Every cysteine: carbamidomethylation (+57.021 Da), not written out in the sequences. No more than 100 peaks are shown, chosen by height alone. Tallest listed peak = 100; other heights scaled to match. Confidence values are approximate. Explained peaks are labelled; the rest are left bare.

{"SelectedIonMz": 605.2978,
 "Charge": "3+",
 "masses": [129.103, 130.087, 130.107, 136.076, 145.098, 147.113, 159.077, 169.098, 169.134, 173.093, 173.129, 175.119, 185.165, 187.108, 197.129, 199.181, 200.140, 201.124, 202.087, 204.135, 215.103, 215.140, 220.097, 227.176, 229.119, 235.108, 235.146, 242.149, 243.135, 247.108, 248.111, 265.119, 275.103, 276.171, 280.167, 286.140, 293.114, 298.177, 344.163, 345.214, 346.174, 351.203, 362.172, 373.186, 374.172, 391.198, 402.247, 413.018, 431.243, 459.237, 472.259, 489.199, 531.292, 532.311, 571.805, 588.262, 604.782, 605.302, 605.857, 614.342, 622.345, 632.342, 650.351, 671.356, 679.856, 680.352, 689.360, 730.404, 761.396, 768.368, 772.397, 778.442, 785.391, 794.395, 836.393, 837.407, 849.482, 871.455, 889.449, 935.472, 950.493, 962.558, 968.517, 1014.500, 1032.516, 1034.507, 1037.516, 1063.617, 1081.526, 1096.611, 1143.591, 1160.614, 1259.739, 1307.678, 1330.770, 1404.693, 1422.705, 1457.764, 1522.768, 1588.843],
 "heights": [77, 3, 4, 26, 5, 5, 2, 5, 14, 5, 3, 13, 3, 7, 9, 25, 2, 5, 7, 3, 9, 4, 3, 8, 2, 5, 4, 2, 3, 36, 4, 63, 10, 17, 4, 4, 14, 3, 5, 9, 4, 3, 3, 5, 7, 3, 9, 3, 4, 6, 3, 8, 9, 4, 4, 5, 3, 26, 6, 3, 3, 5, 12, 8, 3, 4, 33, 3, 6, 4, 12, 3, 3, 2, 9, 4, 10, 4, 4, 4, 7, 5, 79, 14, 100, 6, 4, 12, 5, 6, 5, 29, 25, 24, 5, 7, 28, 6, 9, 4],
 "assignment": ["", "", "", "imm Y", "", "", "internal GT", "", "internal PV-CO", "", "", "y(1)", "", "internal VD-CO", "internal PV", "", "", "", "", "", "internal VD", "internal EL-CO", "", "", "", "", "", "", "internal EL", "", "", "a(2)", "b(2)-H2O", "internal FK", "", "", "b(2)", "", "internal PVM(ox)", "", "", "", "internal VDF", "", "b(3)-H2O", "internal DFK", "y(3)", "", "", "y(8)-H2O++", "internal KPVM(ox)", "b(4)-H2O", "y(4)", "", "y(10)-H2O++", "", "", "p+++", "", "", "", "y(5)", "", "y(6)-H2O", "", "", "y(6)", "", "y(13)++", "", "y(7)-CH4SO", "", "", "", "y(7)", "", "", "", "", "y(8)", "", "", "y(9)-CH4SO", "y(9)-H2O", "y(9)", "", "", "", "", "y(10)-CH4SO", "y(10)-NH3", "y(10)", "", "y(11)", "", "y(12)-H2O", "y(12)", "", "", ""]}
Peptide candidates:
#1 EYVDFKPVM(ox)GTELNR (0.99)
PTMs: oxidation on M9 | Formula: C80H124N20O26S | Monoisotopic mass: 1812.8716 Da | Error: -0.0 ppm | Protein: 4-amino-5-hydroxymethyl-2-methylpyrimidine phosphate synthase (SMACR_07852, A0A8S8ZRN8) | Position in protein: 241-255 | Protein's organism: Sordaria macrospora | Precursor neutral mass: 1812.872 Da | Residues the ladder does not order: E1-Y2, L13-N14

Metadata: The sample under study is from Sordaria macrospora. Experimental condition: material: mycelium; medium: Sordaria Westergaard's medium with 50 nM biotin and 40 mg/L arginine; time: 4 days growth; treatment: biotin boost 10 µM, 30 min; extract: biotin affinity purification (Strep-Tactin). The proteins had been digested by trypsin. Measured on Q Exactive HF. Fragment peaks have been charge-reduced to 1+ wherever their charge could be determined.